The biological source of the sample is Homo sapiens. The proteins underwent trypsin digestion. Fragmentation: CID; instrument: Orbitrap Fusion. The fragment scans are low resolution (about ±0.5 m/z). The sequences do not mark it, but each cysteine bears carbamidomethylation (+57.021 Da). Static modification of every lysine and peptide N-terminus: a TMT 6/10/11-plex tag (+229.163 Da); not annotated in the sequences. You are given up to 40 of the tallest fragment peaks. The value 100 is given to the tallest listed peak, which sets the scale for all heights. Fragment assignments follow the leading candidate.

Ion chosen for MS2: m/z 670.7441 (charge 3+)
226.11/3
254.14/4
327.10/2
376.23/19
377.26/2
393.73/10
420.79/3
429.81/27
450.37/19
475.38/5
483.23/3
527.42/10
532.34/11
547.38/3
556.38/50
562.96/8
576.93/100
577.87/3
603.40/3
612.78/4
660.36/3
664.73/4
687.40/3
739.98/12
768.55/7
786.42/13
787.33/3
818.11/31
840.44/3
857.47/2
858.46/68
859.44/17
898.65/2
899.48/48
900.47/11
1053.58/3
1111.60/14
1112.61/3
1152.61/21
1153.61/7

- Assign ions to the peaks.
  376.23 (y1 +K), 475.38 (y2 +V), 532.34 (y3 +G), 603.40 (y4 +A), 660.36 (y5 +G), 858.46 (y7 +PT), 429.81 (y7++), 1111.60 (y10 +PGV), 556.38 (y10++), 612.78 (y11++ +L), 687.40 (b5), 786.42 (b6 +V), 393.73 (b6++), 899.48 (b7 +L), 450.37 (b7++), 1053.58 (b9 +PG), 527.42 (b9++), 1152.61 (b10 +V), 576.93 (b10++), 739.98 (b14++), 818.11 (b16++ +GV), 840.44 (y7-H2O), 547.38 (y10-H2O++), 664.73 (prec-H2O+++), 787.33 (b6 isotope), 859.44 (y7 isotope), 900.47 (b7 isotope), 1112.61 (y10 isotope), 1153.61 (b10 isotope)

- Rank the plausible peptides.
  FPGVGVLPGVPTGAGVK
Conf.: 0.99

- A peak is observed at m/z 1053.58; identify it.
  The m/z 1053.58 peak is b9, meaning the first 9 residues (FPGVGVLPG), charge 1+.

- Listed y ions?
  y1, y2, y3, y4, y5, y7, y10 and y11.

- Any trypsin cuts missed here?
  Count: 0.

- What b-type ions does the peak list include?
  b5, b6, b7, b9, b10, b14 and b16.